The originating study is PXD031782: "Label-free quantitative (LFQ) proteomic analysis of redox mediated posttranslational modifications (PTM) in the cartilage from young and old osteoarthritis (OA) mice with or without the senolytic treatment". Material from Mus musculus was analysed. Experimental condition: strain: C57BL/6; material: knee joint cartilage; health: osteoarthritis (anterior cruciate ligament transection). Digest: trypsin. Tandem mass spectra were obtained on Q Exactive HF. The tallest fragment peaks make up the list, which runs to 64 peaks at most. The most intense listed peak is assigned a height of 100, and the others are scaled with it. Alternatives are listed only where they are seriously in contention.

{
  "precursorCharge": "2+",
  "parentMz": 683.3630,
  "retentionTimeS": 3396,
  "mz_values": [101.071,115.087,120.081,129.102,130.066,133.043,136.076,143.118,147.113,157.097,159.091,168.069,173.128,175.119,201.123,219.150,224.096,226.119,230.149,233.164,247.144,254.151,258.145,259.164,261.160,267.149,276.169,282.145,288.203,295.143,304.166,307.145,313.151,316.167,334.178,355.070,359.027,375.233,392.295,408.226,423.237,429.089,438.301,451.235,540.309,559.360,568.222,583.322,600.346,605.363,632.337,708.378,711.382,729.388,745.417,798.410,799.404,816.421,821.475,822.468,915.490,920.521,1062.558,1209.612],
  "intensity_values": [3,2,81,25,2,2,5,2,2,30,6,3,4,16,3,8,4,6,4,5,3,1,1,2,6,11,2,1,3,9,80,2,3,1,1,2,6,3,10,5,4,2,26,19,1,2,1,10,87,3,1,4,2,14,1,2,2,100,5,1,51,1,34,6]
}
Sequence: [Carbamyl]-LFFVSEPQSIR
Reliability: good
Lower-ranked matches: nothing close
Modifications: carbamylation on the N-terminus | Mass error: +1.9 ppm | Bond coverage: 9 of 10 | Species: Mus musculus | Order not shown by the fragments: P7-Q8
Annotation:
y1	175.119
y2	288.203
y3	375.233
y5	600.346
y6	729.388
y7	816.421
y8	915.490
y9	1062.558
b1	157.097
b2	304.166
b3	451.235
y5-NH3	583.322
y6-H2O	711.382
y7-H2O	798.410
a1	129.102
a2	276.169
a3	423.237
int(SI-CO)	173.128
int(SI)	201.123
int(FV-CO)	219.150
int(PQ)	226.119
int(FV)	247.144
int(FF-CO)	267.149
int(FF)	295.143
int(PQS)	313.151
int(FVS-H2O)	316.167
int(FVS)	334.178
Q immonium	101.071
F immonium	120.081